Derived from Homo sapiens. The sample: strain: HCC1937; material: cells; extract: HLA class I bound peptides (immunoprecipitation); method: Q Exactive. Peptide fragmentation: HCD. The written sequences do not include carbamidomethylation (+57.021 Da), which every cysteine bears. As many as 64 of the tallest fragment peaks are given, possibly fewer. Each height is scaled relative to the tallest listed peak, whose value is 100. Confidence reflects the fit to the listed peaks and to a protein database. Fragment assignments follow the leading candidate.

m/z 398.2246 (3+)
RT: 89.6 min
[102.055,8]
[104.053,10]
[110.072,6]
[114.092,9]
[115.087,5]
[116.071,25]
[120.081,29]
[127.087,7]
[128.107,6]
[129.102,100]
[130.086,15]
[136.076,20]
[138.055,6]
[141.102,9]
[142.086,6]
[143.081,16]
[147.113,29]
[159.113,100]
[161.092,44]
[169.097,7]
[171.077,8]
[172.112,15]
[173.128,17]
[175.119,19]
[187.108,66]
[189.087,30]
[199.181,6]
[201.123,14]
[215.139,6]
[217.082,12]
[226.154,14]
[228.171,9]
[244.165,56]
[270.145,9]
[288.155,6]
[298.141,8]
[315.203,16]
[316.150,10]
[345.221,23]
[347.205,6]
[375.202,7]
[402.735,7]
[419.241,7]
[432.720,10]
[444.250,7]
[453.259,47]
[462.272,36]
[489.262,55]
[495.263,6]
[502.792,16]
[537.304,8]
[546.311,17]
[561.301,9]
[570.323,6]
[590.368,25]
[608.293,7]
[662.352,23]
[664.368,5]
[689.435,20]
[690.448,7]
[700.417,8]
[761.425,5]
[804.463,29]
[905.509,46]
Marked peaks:
- y1, 147.113
- y2, 244.165
- y3, 315.203
- y4, 462.272
- y5, 590.368
- y6, 689.435
- y6++, 345.221
- y7, 804.463
- y7++, 402.735
- y8, 905.509
- y8++, 453.259
- y9++, 502.792
- y10++, 546.311
- b2, 189.087
- b3, 288.155
- y1-H2O, 129.102
- y1-NH3, 130.086
- y2-H2O, 226.154
- y8-H2O++, 444.250
- y10-H2O++, 537.304
- b2-H2O, 171.077
- b3-H2O, 270.145
- a2, 161.092
- int. AP-CO, 141.102
- int. SV-CO, 159.113
- int. AP, 169.097
- int. VT-CO, 173.128
- int. SV, 187.108
- int. VT, 201.123
- int. TD, 217.082
- int. VK, 228.171
- int. VTD-H2O, 298.141
- int. VTD, 316.150
- int. KFA, 347.205
- imm. F, 120.081
Hits:
1. TSVTDVKFAPK (very strong)
Theoretical neutral mass: 1191.6499 Da
Mass error: +1.7 ppm
Organism: Homo sapiens
Measured neutral mass: 1191.652 Da
Order not shown by the fragments: none